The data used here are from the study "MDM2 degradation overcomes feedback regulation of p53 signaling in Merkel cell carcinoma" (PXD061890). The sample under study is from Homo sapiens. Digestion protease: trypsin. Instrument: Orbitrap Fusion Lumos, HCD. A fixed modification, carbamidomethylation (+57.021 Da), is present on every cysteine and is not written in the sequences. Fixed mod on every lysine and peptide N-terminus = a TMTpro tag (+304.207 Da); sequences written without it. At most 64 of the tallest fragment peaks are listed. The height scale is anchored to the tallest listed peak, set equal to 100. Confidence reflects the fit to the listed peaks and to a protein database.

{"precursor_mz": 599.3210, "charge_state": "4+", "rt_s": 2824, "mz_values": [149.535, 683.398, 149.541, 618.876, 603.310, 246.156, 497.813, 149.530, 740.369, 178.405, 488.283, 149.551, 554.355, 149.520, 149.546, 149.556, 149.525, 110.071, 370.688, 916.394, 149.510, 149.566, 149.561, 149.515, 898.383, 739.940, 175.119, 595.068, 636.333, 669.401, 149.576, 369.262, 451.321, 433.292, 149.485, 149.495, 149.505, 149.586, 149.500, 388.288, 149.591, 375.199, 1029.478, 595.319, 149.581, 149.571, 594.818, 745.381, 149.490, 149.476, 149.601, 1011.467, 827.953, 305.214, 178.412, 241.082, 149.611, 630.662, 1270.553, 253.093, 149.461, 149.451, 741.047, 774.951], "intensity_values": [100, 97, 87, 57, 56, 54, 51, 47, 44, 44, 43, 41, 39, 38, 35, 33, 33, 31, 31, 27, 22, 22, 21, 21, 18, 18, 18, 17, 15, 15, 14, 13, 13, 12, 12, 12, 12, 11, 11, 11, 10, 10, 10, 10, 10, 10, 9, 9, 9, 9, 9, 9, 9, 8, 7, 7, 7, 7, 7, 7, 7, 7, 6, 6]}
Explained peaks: 175.119 (y1 +R), 246.156 (y2 +A), 375.199 (y3 +E), 488.283 (y4 +L), 603.310 (y5 +D), 916.394 (y7 +CH(ox)), 1029.478 (y8 +I), 369.262 (b1++ +K), 433.292 (b2++ +Q), 497.813 (b3++ +E), 554.355 (b4++ +L), 618.876 (b5++ +E), 683.398 (b6++ +E), 739.940 (b7++ +I), 636.333 (b10+++ +CH(ox)D), 898.383 (y7-H2O), 1011.467 (y8-H2O), 594.818 (prec-H2O++++), 595.068 (prec-NH3++++), 110.071 (imm(H)), 305.214 (intact tag), 595.319 (prec-NH3++++ M+1)
Plausible peptides:
- KQELEEICH(ox)DLEAR | 70%